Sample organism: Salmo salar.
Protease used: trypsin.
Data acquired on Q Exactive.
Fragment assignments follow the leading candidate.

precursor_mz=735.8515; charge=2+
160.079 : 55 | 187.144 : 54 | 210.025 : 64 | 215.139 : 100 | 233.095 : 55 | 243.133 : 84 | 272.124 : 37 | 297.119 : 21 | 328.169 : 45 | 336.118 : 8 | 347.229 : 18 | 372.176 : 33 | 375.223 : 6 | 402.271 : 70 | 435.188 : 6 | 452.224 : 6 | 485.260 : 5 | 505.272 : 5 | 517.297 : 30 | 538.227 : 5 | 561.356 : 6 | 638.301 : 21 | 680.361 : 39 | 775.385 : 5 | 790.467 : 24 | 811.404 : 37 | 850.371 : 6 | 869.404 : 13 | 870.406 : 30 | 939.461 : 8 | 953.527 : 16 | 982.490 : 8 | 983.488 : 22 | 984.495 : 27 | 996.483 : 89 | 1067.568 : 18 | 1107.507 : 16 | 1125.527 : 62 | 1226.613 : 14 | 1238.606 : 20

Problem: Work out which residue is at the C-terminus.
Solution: The residue is lysine (K).

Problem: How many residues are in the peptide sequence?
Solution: Number of residues: 13.

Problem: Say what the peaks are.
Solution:
402.271  y4
517.297  y5
680.361  y6
811.404  y7
939.461  y8
996.483  y9
1125.527  y10
1238.606  y11
233.095  b2
1107.507  y10-H2O
328.169  b3-H2O
272.124  int(DGV)
336.118  int(YDG)
435.188  int(YDGV)

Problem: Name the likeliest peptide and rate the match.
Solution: MTIEGQMYDGVVK
ID confidence: 0.99